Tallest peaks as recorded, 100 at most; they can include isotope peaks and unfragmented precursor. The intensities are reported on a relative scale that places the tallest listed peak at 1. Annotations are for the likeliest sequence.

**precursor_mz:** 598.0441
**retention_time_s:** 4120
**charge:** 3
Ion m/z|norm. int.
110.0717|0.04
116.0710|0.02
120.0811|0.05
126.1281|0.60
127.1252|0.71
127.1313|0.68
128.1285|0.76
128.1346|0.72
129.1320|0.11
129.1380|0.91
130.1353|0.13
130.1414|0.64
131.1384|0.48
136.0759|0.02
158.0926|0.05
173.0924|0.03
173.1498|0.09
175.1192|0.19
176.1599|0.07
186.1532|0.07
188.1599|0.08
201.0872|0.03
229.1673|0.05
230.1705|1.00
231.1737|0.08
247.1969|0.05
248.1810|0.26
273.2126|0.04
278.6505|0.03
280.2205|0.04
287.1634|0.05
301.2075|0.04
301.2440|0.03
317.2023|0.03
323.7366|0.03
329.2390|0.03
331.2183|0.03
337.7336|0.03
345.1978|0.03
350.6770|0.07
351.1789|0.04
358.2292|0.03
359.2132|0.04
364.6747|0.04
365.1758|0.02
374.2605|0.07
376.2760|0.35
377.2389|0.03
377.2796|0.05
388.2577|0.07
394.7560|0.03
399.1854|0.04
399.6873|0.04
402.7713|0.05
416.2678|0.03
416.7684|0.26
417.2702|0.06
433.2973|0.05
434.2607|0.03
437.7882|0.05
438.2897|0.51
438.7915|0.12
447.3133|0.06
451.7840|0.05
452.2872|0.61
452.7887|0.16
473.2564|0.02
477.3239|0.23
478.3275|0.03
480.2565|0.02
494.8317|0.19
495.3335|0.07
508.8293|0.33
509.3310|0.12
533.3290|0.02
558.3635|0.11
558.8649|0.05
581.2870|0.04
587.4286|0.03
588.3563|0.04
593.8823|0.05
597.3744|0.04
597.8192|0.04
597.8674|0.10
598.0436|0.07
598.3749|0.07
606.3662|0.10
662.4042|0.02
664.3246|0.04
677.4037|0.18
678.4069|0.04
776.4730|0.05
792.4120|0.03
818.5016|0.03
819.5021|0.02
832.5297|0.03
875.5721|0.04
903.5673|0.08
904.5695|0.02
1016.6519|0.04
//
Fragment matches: [(376.2760, "y1 +K(tmt)"), (477.3239, "y2 +T"), (606.3662, "y3 +E"), (677.4037, "y4 +A"), (776.4730, "y5 +V"), (587.4286, "b1 +(tmt)-K(tmt)"), (337.7336, "b2^2 +S"), (388.2577, "b3^2 +T"), (832.5297, "b4 +G"), (416.7684, "b4^2"), (903.5673, "b5 +A"), (452.2872, "b5^2"), (1016.6519, "b6 +L"), (508.8293, "b6^2"), (558.3635, "b7^2 +V"), (593.8823, "b8^2 +A"), (588.3563, "y3-18"), (875.5721, "a5"), (598.0436, "p^3"), (230.1705, "whole tag"), (126.1281, "reporter"), (127.1252, "reporter"), (127.1313, "reporter"), (128.1285, "reporter"), (128.1346, "reporter"), (129.1320, "reporter"), (129.1380, "reporter"), (130.1353, "reporter"), (130.1414, "reporter"), (131.1384, "reporter"), (231.1737, "whole tag iso1"), (377.2796, "y1 iso1"), (417.2702, "b4^2 iso1"), (452.7887, "b5^2 iso1"), (478.3275, "y2 iso1"), (509.3310, "b6^2 iso1"), (558.8649, "b7^2 iso1"), (598.3749, "p^3 iso1"), (678.4069, "y4 iso1"), (904.5695, "b5 iso1")]
Candidates:
#1 (tmt)-K(tmt)STGALVAETK(tmt) - 99%
Modifications: a TMT 6/10/11-plex tag on the N-terminus, a TMT 6/10/11-plex tag on K1 and a TMT 6/10/11-plex tag on K11
Formula: C71[13C]12H145N16[15N]3O23
Mass error: +1.7 ppm
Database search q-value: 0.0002
Observed mass: 1791.110 Da
Residues the ladder does not order: none

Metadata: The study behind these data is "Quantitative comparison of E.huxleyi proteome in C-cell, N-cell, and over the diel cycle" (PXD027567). Sampled organism(s): Emiliania huxleyi. Protease used: trypsin. The instrument in this experiment was Q Exactive HF; ions were fragmented by HCD.